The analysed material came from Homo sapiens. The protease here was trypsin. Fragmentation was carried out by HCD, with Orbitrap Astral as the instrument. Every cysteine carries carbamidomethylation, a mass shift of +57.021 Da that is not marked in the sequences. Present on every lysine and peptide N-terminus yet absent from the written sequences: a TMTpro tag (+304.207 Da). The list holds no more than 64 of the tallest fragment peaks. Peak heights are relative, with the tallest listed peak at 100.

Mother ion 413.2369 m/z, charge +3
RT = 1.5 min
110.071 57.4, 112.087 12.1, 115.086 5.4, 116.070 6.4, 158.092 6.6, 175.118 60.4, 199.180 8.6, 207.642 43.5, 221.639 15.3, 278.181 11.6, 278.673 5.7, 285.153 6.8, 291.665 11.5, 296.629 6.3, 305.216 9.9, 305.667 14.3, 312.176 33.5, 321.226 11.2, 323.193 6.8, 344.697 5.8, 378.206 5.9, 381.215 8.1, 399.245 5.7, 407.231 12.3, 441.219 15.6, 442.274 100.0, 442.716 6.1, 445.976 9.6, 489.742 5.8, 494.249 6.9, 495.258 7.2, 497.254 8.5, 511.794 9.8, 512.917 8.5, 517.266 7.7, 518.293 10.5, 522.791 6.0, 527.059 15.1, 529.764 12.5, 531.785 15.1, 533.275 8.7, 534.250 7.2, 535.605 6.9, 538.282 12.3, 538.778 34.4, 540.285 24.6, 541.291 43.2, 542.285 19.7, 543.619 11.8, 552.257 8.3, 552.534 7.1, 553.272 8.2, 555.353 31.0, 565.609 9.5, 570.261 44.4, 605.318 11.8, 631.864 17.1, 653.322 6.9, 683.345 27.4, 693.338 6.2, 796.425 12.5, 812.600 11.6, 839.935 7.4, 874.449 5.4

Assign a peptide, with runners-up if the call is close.
HLIEEHR 0.99

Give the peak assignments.
110.07 = imm H; 112.09 = imm R-17; 158.09 = y1-17; 175.12 = y1; 221.64 = b1(2+); 278.18 = b2(2+); 312.18 = y2; 399.25 = b4(2+); 407.23 = prec-18(3+); 441.22 = y3; 442.27 = b1; 555.35 = b2; 570.26 = y4; 683.35 = y5; 796.43 = y6

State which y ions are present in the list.
y1, y2, y3, y4, y5 and y6.